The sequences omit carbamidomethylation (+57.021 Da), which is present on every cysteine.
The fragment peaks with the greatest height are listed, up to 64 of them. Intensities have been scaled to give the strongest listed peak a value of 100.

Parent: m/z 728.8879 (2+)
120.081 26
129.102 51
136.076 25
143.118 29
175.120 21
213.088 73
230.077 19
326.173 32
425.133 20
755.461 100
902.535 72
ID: DNPDLFPILDGLK
Posterior probability: 0.90
PTMs: none; Molecular formula: C67H105N15O21; Precursor error: +0.2 ppm; Neutral mass: 1455.761 Da
What each peak is:
120.081 26 Imm-F
129.102 51 y1-H2O
136.076 25 ?
143.118 29 ?
175.120 21 ?
213.088 73 internal-PD
230.077 19 b2
326.173 32 internal-PDL
425.133 20 b4-NH3
755.461 100 y7
902.535 72 y8

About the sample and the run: Sampled organism(s): Microbacterium sp. Experimental condition: strain: HG3. The protease used was trypsin. Mass spectrometer used: Q Exactive HF.